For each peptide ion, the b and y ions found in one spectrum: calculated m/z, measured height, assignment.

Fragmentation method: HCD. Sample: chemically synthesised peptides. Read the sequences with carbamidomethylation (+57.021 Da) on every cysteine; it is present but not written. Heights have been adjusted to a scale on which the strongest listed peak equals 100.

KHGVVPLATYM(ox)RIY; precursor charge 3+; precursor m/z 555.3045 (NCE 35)
182.08; I=50 y1
261.16; I=7 b5 2+
266.16; I=28 b2
295.17; I=5 y2
309.69; I=100 b6 2+
323.18; I=4 b3
366.23; I=38 b7 2+
381.19; I=22 y5 2+
401.75; I=20 b8 2+
422.25; I=21 b4
431.71; I=8 y6 2+
451.27; I=24 y3
452.27; I=9 b9 2+
521.32; I=80 b5
572.30; I=8 y9 2+
598.30; I=73 y4
607.32; I=3 b11 2+
618.37; I=7 b6
621.83; I=3 y10 2+
685.37; I=3 b12 2+
731.46; I=40 b7
761.37; I=66 y5
802.49; I=24 b8
862.41; I=66 y6
903.54; I=7 b9
933.45; I=55 y7
1046.53; I=6 y8

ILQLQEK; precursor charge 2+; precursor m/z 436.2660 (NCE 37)
147.11; I=35 y1
227.18; I=25 b2
276.16; I=50 y2
355.23; I=30 b3
404.21; I=46 y3
517.30; I=100 y4
645.36; I=51 y5
758.44; I=60 y6

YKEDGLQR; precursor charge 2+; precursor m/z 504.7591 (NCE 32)
175.12; I=53 y1
292.17; I=14 b2
303.18; I=7 y2
423.23; I=35 y7 2+
473.28; I=34 y4
588.31; I=28 y5
717.35; I=100 y6
845.45; I=10 y7

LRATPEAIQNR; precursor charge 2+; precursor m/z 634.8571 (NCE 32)
175.12; I=39 y1
270.19; I=31 b2
289.16; I=8 y2
334.69; I=2 b6 2+
341.23; I=10 b3
370.21; I=7 b7 2+
414.22; I=17 y7 2+
417.22; I=9 y3
426.75; I=3 b8 2+
442.28; I=22 b4
464.75; I=4 y8 2+
530.30; I=9 y4
547.80; I=3 b10 2+
578.32; I=17 y10 2+
601.34; I=51 y5
668.37; I=46 b6
730.38; I=7 y6
739.41; I=40 b7
827.44; I=100 y7
852.49; I=40 b8
928.48; I=28 y8
980.55; I=20 b9
999.52; I=80 y9
1094.60; I=22 b10

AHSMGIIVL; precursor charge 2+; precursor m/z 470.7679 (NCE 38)
132.10; I=78 y1
209.10; I=47 b2
231.17; I=26 y2
296.14; I=27 b3
427.18; I=4 b4
484.20; I=61 b5
597.28; I=100 b6
710.37; I=19 b7
809.43; I=2 b8

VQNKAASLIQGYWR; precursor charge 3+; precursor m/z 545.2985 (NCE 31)
175.12; I=12 y1
228.13; I=9 b2
262.63; I=1 y3 2+
342.18; I=3 b3
350.19; I=1 b7 2+
355.17; I=3 y5 2+
361.20; I=11 y2
406.73; I=4 b8 2+
411.72; I=1 y6 2+
463.28; I=1 b9 2+
470.27; I=2 b4
524.26; I=10 y3
541.31; I=3 b5
581.28; I=81 y4
612.35; I=4 b6
699.38; I=15 b7
703.88; I=1 y12 2+
709.34; I=100 y5
767.91; I=1 y13 2+
812.46; I=40 b8
822.43; I=21 y6
925.55; I=5 b9
935.51; I=1 y7
1022.54; I=3 y8
1093.58; I=3 y9
1164.62; I=3 y10

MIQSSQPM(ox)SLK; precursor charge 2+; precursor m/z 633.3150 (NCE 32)
147.11; I=10 y1
245.13; I=39 b2
260.20; I=4 y2
296.16; I=1 y5 2+
347.23; I=12 y3
360.19; I=1 y6 2+
373.19; I=22 b3
403.71; I=1 y7 2+
460.22; I=3 b4
494.26; I=3 y4
511.25; I=6 y9 2+
547.25; I=2 b5
567.79; I=2 y10 2+
591.32; I=100 y5
719.38; I=7 y6
806.41; I=26 y7
893.44; I=67 y8
1021.50; I=41 y9
1134.58; I=3 y10

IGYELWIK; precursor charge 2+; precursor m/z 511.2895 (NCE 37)
147.11; I=46 y1
171.11; I=39 b2
260.20; I=60 y2
334.18; I=6 b3
426.24; I=1 y6 2+
446.28; I=81 y3
463.22; I=84 b4
559.36; I=51 y4
576.30; I=8 b5
688.40; I=32 y5
762.38; I=12 b6
851.47; I=27 y6
908.49; I=100 y7

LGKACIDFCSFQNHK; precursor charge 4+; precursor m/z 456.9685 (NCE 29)
147.11; I=14 y1
171.11; I=4 b2
263.64; I=1 y4 2+
265.64; I=2 b5 2+
284.17; I=12 y2
299.21; I=2 b3
337.17; I=8 y5 2+
356.50; I=1 y8 3+
370.24; I=2 b4
379.70; I=10 b7 2+
380.69; I=9 y6 2+
398.21; I=16 y3
453.23; I=3 b8 2+
460.71; I=23 y7 2+
526.27; I=25 y4
530.28; I=26 b5
534.24; I=24 y8 2+
552.25; I=9 y13 3+
560.25; I=2 b14 3+
571.26; I=100 y14 3+
591.75; I=24 y9 2+
643.36; I=4 b6
648.30; I=11 y10 2+
673.34; I=29 y5
728.31; I=17 y11 2+
758.39; I=11 b7
760.37; I=58 y6
763.83; I=38 y12 2+
905.45; I=2 b8
920.40; I=22 y7
1067.47; I=5 y8
1182.50; I=8 y9
1295.58; I=3 y10

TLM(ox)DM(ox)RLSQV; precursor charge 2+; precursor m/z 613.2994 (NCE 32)
118.09; I=23 y1
215.14; I=83 b2
246.14; I=21 y2
333.18; I=11 y3
362.17; I=9 b3
390.67; I=7 b6 2+
447.21; I=13 b7 2+
506.23; I=12 y8 2+
554.76; I=9 b9 2+
602.36; I=23 y5
749.40; I=37 y6
780.34; I=18 b6
864.42; I=76 y7
893.42; I=21 b7
980.45; I=33 b8
1011.46; I=100 y8
1108.51; I=13 b9

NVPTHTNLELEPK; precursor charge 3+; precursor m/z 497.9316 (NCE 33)
147.11; I=8 y1
214.12; I=23 b2
244.17; I=100 y2
308.17; I=2 y5 2+
373.21; I=5 y3
486.29; I=12 y4
540.79; I=41 y9 2+
560.29; I=1 b10 2+
591.31; I=19 y10 2+
615.33; I=10 y5
639.84; I=56 y11 2+
673.34; I=1 b12 2+
728.42; I=5 y6
842.46; I=9 y7
943.51; I=24 y8
1080.57; I=7 y9
1181.62; I=3 y10

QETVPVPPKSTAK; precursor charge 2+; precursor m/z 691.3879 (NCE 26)
147.11; I=10 y1
258.11; I=12 b2
359.16; I=14 b3
458.22; I=13 b4
462.78; I=11 y9 2+
728.43; I=43 y7
924.55; I=100 y9
1023.62; I=4 y10
1124.67; I=12 y11